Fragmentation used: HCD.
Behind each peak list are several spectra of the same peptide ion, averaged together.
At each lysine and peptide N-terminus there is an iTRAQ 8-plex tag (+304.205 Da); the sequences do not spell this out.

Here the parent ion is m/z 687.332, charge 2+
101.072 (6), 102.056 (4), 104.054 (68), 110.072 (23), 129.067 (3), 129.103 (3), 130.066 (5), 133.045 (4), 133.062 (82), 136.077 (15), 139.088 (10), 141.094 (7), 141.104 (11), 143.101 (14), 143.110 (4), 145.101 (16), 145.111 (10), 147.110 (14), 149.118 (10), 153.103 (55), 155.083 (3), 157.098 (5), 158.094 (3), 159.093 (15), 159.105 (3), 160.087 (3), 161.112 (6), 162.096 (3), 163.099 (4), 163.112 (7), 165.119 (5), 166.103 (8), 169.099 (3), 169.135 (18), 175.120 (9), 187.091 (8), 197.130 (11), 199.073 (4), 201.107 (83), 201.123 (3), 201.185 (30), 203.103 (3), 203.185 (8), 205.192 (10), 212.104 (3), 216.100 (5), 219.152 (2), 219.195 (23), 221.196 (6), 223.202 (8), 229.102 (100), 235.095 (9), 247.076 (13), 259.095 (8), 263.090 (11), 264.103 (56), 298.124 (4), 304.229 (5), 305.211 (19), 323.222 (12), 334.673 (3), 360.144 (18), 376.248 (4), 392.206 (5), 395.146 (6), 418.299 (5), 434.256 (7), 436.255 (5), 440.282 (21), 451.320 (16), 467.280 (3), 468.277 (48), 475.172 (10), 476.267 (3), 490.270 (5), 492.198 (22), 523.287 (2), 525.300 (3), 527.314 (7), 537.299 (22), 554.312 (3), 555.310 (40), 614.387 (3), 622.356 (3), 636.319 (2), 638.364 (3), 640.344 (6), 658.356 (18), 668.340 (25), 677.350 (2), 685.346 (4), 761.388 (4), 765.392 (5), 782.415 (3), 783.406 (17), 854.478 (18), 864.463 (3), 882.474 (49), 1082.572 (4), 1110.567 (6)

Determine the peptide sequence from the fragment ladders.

The precursor's neutral mass is 1372.649 Da, given m/z 687.332 and charge 2+.

y series, read from the C-terminus, beginning at water plus a proton (19.018):
y1 133.062: +114.044 = N
y2 264.103: +131.041 = M
y3 395.146: +131.043 = M
y4 492.198: +97.052 = P
Interval from the last y ion to the full peptide (MH+): 881.46 = a stretch that the mass alone does not identify

From the N-terminus, the b series, with one proton (1.007) as its origin:
b1 468.277: +467.270 = Y with the terminal +304.21
b2 555.310: +87.033 = S
b4 783.406: +228.096 = a gap that fits D + L/I, or E + V, or M + P, or N + N (order open)
b5 882.474: +99.068 = V
b7 1110.567: +228.093 = a gap that fits D + L/I, or E + V, or M + P, or N + N (order open)
Interval from the last b ion to the full peptide (MH+ less H2O): 245.08 = a gap that fits M + N (order open)

So far the sequence reads YS<228.096>VPMMN, with masses in place of the unread parts.

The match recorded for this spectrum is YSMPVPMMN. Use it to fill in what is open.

228.096: MP, 228.093 by calculation
Its calculated mass is 1372.650 Da, and the precursor gives 1372.649.

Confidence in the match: 99%
Peak identities: y(1) at 133.062, imm(M) at 104.054, y(2) at 264.103, b(5) at 882.474, b(1) at 468.277, b(2) at 555.310, b(3)-H2O at 668.340, b(2)-H2O at 537.299, y(4) at 492.198, a(1) at 440.282, intact tag at 305.211, a(3) at 658.356, internal PMM at 360.144, a(5) at 854.478, b(4) at 783.406, imm(Y) at 136.077, y(2)-NH3 at 247.076, y(4)-NH3 at 475.172, a(2) at 527.314, y(3) at 395.146, b(7) at 1110.567, b(4)-H2O at 765.392, a(7) at 1082.572, b(5)-H2O at 864.463